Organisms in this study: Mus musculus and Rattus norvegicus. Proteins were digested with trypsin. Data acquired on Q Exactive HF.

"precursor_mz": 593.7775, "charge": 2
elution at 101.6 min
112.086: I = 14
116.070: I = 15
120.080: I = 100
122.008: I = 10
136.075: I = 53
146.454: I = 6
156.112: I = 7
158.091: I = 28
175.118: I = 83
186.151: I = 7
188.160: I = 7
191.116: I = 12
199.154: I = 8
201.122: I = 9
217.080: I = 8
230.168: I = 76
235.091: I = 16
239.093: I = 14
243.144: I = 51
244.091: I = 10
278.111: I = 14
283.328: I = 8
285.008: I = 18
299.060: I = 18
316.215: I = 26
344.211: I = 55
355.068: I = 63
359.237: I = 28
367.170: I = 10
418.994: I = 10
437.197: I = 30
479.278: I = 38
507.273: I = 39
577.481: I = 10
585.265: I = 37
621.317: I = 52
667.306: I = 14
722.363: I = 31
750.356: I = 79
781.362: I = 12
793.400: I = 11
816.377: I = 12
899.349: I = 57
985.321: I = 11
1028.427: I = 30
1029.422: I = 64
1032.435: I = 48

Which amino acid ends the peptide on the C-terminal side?
R = arginine.

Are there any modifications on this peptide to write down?
The answer is yes: a TMT 6/10/11-plex tag on the N-terminus and methylthio (MMTS) blocking on C5.

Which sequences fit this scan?
(tmt)-NYNEC(mmts)IR
Assignment confidence: 0.98

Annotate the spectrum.
imm. R-NH3 = 112.086, imm. Y = 136.075, y1-NH3 = 158.091, y1 = 175.118, whole tag = 230.168, internal NE = 244.091, internal YN = 278.111, a1 = 316.215, b1 = 344.211, y3 = 437.197, a2 = 479.278, b2 = 507.273, precursor-NH3²⁺ = 585.265, b3 = 621.317, a4 = 722.363, b4 = 750.356, b5 = 899.349